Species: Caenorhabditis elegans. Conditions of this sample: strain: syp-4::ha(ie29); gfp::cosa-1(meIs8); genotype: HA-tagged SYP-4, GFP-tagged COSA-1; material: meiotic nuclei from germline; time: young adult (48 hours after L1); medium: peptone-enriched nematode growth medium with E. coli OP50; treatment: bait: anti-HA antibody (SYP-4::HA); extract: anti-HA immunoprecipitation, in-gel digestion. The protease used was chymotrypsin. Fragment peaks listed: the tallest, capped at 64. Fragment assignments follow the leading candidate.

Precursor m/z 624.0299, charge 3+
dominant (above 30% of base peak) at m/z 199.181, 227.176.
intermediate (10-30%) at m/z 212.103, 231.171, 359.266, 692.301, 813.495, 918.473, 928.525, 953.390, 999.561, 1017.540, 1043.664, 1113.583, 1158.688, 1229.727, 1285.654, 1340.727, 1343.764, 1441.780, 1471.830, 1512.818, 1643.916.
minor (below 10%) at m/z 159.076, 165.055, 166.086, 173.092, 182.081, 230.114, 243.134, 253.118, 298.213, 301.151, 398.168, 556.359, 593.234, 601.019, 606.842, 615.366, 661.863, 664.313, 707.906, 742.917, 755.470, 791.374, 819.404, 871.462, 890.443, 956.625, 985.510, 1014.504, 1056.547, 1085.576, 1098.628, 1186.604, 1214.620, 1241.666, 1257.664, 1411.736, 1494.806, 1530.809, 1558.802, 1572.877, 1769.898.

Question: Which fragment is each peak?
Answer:
m/z 231.17: y2
m/z 359.27: y3
m/z 956.63: y9
m/z 1043.66: y10
m/z 1158.69: y11
m/z 1229.73: y12
m/z 615.37: y12^2
m/z 1343.76: y13
m/z 707.91: y14^2
m/z 1471.83: y15
m/z 1572.88: y16
m/z 1643.92: y17
m/z 227.18: b2
m/z 298.21: b3
m/z 1494.81: b16-17
m/z 199.18: a2
m/z 159.08: internal-TG
m/z 173.09: internal-AT
m/z 212.10: internal-ATG-18
m/z 230.11: internal-ATG
m/z 301.15: internal-ATGA

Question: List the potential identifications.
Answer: LLATGANADSAVRATVKVL
Probability correct: 99%

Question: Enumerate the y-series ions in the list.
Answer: y2, y3, y9, y10, y11, y12, y13, y14, y15, y16 and y17.

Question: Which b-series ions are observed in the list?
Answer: b2 and b3.

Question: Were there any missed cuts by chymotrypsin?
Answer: No cut occurred after L1 and L2, so the count is 2.